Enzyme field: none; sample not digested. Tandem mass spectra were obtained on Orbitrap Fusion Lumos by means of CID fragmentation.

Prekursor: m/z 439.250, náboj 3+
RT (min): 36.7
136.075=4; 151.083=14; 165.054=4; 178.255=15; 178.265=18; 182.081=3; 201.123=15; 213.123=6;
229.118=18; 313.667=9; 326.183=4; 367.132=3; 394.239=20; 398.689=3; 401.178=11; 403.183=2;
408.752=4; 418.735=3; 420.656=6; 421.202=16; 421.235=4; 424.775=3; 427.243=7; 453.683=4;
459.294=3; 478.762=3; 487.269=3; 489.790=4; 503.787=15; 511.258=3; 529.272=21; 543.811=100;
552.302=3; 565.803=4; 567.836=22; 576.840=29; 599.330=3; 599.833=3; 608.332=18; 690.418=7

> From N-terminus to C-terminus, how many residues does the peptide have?
Residue count: 11.

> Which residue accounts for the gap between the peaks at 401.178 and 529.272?
Gap: 128.094 | Match: lysine (K) | Residue mass: 128.095

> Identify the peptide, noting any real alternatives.
REDKPPLAVKY
Probability correct: 99%
Lower-ranked matches: nothing close

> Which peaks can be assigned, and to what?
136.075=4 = immonium Y; 151.083=14 = ?; 165.054=4 = ?; 178.255=15 = ?; 178.265=18 = ?; 182.081=3 = y1; 201.123=15 = ?; 213.123=6 = ?;
229.118=18 = ?; 313.667=9 = b5(2+); 326.183=4 = ?; 367.132=3 = ?; 394.239=20 = y7(2+); 398.689=3 = ?; 401.178=11 = b3; 403.183=2 = ?;
408.752=4 = ?; 418.735=3 = b7(2+); 420.656=6 = ?; 421.202=16 = ?; 421.235=4 = ?; 424.775=3 = ?; 427.243=7 = ?; 453.683=4 = ?;
459.294=3 = ?; 478.762=3 = ?; 487.269=3 = ?; 489.790=4 = ?; 503.787=15 = b9(2+); 511.258=3 = b4-18; 529.272=21 = b4; 543.811=100 = ?;
552.302=3 = ?; 565.803=4 = ?; 567.836=22 = b10(2+); 576.840=29 = ?; 599.330=3 = ?; 599.833=3 = ?; 608.332=18 = ?; 690.418=7 = y6

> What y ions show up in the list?
y1, y6 and y7.

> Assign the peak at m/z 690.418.
The peak at m/z 690.418 belongs to y6, i.e. the last 6 residues (PLAVKY), charge 1+.